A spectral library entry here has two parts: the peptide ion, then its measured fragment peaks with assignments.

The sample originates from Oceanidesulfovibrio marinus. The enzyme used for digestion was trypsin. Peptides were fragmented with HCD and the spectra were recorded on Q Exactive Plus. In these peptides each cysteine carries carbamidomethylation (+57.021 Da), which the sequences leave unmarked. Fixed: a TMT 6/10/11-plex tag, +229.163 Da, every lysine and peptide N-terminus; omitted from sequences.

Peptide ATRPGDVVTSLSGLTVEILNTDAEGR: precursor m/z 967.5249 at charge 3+
107.4997 [84]
107.5368 [149]
107.5415 [90]
107.5738 [119]
173.1283 [125] = internal VT-CO
175.1189 [164] = y1
201.1232 [154] = internal VT
229.1179 [92] = internal VE
230.1698 [163] = intact tag
232.1401 [530] = y2
263.1386 [171]
330.1649 [100] = internal TVE
361.1821 [99] = y3
365.7226 [79]
376.2744 [129]
414.2317 [732] = b6^2+
432.2194 [785] = y4
513.3000 [132] = b8^2+
520.2750 [79]
547.2459 [194] = y5
563.8233 [148] = b9^2+
598.3348 [127] = b10-H2O^2+
607.3406 [397] = b10^2+
648.2932 [274] = y6
649.8847 [193]
654.8761 [159] = b11-H2O^2+
663.8818 [668] = b11^2+
693.4001 [77]
698.3907 [109] = b12-H2O^2+
707.3982 [641] = b12^2+
726.9028 [227] = b13-H2O^2+
735.9086 [947] = b13^2+
762.3368 [792] = y7
778.4534 [271]
792.4509 [999] = b14^2+
820.9680 [205]
827.4567 [120] = b6
828.9778 [88]
833.9697 [561] = b15-H2O^2+
842.9747 [938] = b15^2+
875.4209 [875] = y8
883.5042 [427] = b16-H2O^2+
892.5093 [338] = b16^2+
940.4248 [123]
957.0306 [944] = b17^2+
961.5183 [306] = precursor-H2O^3+
961.8517 [675] = precursor-NH3^3+
988.5042 [594] = y9
1013.5726 [322] = b18^2+
1014.0740 [448] = b18^2+ M+1
1025.5957 [98] = b8
1070.1152 [172] = b19^2+
1099.5345 [90] = y10-H2O
1117.5471 [899] = y10
1127.6422 [118]
1216.6161 [507] = y11
1235.6744 [155]
1317.6632 [588] = y12
1326.7606 [99] = b11
1372.2183 [104]
1470.8116 [104] = b13
1487.7668 [176] = y14
1574.7981 [198] = y15
1583.8972 [83] = b14
ID confidence: near certain

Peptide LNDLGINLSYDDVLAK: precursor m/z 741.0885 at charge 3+
120.0808 [51]
136.0755 [302] = imm Y
143.1177 [22] = internal LG-CO
171.1126 [26] = internal LG
174.0758 [109]
187.1073 [25]
200.1390 [61] = internal IN-CO
201.1235 [27] = internal LS
223.1073 [107] = internal SY-CO
228.1339 [143] = internal IN
230.1699 [126] = intact tag
231.0604 [22] = internal DD
248.1805 [26]
251.1022 [110] = internal SY
279.0969 [36] = internal YD
285.1548 [54] = internal GIN
297.1550 [116] = internal NLS-H2O
299.0605 [66]
315.1655 [33] = internal NLS
321.1433 [25]
343.2535 [29] = b1
359.0281 [30]
366.1288 [60] = internal SYD
371.7176 [40]
375.2708 [24]
376.2748 [640] = y1
394.1234 [136] = internal YDD
428.2597 [111]
446.3094 [35]
447.3120 [999] = y2
457.3004 [24] = b2
463.1452 [22]
465.1984 [26]
481.1556 [147] = internal SYDD
485.2810 [77]
523.8262 [58]
541.8232 [185]
559.3925 [34]
560.3960 [826] = y3
567.8206 [26]
572.3226 [157] = b3
576.3324 [46]
576.8296 [54]
580.3676 [109]
585.3395 [61]
594.2389 [29]
653.9014 [60]
659.4636 [115] = y4
685.4074 [164] = b4
703.4357 [33]
708.2834 [36]
772.8944 [27]
773.3870 [40]
774.4909 [116] = y5
827.5170 [53] = a6
855.5127 [398] = b6
889.5178 [151] = y6
969.5549 [349] = b7
1052.5809 [83] = y7
1082.6404 [182] = b8
1139.6111 [66] = y8
1151.6621 [96] = b9-H2O
1169.6724 [89] = b9
1562.7870 [45] = b12
ID confidence: near certain

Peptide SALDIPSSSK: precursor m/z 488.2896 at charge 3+
102.0553 [11]
110.0715 [182]
116.0707 [12]
120.0808 [30]
136.0755 [46]
139.0863 [12]
157.0970 [109] = internal PS-CO
167.0813 [46] = internal PS-H2O
175.1189 [18]
176.1594 [13]
185.0919 [120] = internal PS
220.2153 [18]
223.1551 [13] = y2-H2O^2+
230.1700 [148] = intact tag
247.1108 [12]
248.1804 [45]
254.1132 [39]
257.6630 [14]
266.6675 [16] = y3-H2O^2+
301.6891 [15]
317.2014 [19] = b1
345.1964 [116]
346.1997 [191]
349.7050 [35]
358.7100 [25] = y5-H2O^2+
361.2056 [17]
362.7219 [12]
367.2095 [13]
367.7154 [216] = y5^2+
374.2237 [17]
375.2260 [36]
376.2751 [168] = y1
376.7193 [26]
388.2384 [59] = b2
400.9843 [14]
402.2180 [125]
403.2210 [343]
418.9945 [51]
439.6956 [17]
463.3071 [145] = y2
473.3281 [12] = a3
496.2700 [13]
501.3224 [65] = b3
523.3431 [13]
532.3293 [19] = y3-H2O
544.3657 [19]
550.3400 [228] = y3
599.3745 [11]
601.3508 [28]
602.3711 [15]
614.3705 [20]
615.3489 [28]
615.3676 [24]
616.3496 [999] = b4
620.4052 [11]
637.3710 [294] = y4
647.3554 [111]
701.4385 [29] = a5
716.4136 [42] = y5-H2O
729.4338 [203] = b5
734.4235 [156] = y5
751.4277 [13]
752.4324 [38]
865.5170 [14]
ID confidence: near certain